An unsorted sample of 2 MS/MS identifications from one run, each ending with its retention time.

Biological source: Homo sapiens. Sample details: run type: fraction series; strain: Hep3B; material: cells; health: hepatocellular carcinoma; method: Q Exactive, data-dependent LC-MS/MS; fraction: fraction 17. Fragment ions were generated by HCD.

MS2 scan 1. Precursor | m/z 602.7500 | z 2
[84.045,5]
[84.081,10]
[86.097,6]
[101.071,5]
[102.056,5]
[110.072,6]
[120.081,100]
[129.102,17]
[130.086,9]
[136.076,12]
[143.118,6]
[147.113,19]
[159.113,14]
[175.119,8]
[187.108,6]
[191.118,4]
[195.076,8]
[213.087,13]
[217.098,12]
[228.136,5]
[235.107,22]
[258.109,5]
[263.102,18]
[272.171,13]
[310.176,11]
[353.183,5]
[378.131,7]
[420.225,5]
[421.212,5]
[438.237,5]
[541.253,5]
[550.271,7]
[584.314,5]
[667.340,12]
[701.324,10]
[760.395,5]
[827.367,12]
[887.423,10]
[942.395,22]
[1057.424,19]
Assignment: FDDC(+57.02)TQQYK (firm)
Identified fragments:
147.11: y1+
310.18: y2+
438.24: y3+
667.34: y5+
827.37: y6+
942.40: y7+
1057.42: y8+
263.10: b2+
378.13: b3+
129.10: y1-H2O+
130.09: y1-NH3+
420.23: y3-H2O+
421.21: y3-NH3+
235.11: a2+
84.05: Q-NH3 immonium
84.08: K-NH3 immonium
101.07: Q immonium
120.08: F immonium
136.08: Y immonium
RT (min): 14.7

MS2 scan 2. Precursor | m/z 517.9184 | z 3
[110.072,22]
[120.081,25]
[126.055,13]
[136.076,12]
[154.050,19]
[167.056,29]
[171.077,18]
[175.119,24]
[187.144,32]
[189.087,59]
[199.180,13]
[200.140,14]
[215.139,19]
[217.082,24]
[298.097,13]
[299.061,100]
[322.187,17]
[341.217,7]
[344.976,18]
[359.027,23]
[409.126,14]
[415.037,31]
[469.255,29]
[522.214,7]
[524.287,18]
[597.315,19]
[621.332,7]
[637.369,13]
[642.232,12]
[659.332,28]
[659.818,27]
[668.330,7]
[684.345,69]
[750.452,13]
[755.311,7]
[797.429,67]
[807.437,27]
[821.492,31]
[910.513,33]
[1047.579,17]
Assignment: SEQC(+57.02)HLLSQFFR (firm)
Identified fragments:
175.12: y1+
322.19: y2+
469.26: y3+
597.32: y4+
684.35: y5+
797.43: y6+
910.51: y7+
1047.58: y8+
524.29: y8++
668.33: y10++
217.08: b2+
642.23: b5+
755.31: b6+
659.33: y10-H2O++
659.82: y10-NH3++
189.09: a2+
298.10: C(+57.02)H internal
110.07: H immonium
120.08: F immonium
RT (min): 37.0